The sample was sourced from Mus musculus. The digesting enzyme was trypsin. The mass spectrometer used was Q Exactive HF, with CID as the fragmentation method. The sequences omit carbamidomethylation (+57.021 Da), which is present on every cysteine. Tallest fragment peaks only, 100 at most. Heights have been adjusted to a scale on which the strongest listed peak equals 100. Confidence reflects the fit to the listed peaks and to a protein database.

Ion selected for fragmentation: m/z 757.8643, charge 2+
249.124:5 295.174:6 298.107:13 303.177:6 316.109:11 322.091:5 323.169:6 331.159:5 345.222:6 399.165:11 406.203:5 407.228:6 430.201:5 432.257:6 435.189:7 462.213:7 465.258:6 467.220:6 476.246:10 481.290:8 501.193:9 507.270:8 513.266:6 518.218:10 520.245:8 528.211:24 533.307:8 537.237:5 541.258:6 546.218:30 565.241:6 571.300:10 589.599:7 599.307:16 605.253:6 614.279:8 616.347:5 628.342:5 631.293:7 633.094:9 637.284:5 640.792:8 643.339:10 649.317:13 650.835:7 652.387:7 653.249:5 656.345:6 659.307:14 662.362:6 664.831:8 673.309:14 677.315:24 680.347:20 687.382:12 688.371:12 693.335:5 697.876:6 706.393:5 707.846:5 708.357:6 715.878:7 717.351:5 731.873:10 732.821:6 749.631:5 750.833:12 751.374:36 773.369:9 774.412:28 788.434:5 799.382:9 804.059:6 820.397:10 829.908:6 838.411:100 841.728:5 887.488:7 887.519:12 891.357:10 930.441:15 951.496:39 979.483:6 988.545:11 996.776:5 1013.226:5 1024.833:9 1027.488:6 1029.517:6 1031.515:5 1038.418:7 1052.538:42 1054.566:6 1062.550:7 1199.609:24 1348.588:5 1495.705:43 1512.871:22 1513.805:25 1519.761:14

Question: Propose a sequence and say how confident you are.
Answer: EGEFTLSAM[Oxidation]TSGIR
Conf.: confident

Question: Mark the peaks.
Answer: y(3) at 345.22; y(4) at 432.26; y(5) at 533.31; y(6) at 680.35; y(7) at 751.37; y(8) at 838.41; y(9) at 951.50; y(9)^2 at 476.25; y(10) at 1052.54; y(11) at 1199.61; y(12)^2 at 664.83; y(13)^2 at 693.34; b(3) at 316.11; b(6) at 677.32; y(7)-CH4SO at 687.38; y(8)-CH4SO at 774.41; y(8)-H2O at 820.40; y(10)-CH4SO at 988.55; b(3)-H2O at 298.11; b(5)-H2O at 546.22; b(6)-H2O at 659.31; a(6) at 649.32; int(GEFT) at 435.19

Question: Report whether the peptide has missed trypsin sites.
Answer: No site was missed.

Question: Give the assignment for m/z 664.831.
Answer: m/z 664.831 is due to y(12)^2, that is, the last 12 residues (EFTLSAMTSGIR), charge 2+.

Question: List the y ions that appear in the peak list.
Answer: y3, y4, y5, y6, y7, y8, y9, y10, y11, y12 and y13.

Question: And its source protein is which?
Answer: Myosin phosphatase Rho-interacting protein (Mprip, P97434), residues 457 to 470 (other genes whose proteins hold it: 2).